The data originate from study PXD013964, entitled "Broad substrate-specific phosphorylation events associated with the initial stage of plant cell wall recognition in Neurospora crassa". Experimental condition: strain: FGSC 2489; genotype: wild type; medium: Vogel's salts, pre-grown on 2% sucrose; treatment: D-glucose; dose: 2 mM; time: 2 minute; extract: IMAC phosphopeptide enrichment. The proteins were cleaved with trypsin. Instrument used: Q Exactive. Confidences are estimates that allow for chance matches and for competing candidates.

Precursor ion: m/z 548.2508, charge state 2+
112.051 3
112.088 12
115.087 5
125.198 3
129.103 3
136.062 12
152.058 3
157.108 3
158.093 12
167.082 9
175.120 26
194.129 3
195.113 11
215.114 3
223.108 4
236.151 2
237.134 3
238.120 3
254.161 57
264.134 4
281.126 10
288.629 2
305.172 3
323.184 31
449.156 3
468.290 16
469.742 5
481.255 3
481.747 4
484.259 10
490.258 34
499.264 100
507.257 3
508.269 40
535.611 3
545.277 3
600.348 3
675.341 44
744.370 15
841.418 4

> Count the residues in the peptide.
Residues: 10.

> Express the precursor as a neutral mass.
A neutral mass of 1094.487 Da follows from (m/z − 1.00728) × 2.

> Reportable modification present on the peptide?
Yes, it bears phosphorylation on S3.

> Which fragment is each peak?
ion	m/z
parent-H3PO4++	499.264
b2	254.161
y7	675.341
b3-H3PO4	323.184
y1	175.120
y8-H3PO4	744.370
y1-NH3	158.093
imm. R-NH3	112.088
y9-H3PO4	841.418
y5	507.257
y1-H2O	157.108
y2-NH3	215.114
b2-NH3	237.134
b2-H2O	236.151

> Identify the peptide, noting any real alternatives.
1. RPS[Phospho]PASSTGR, 0.99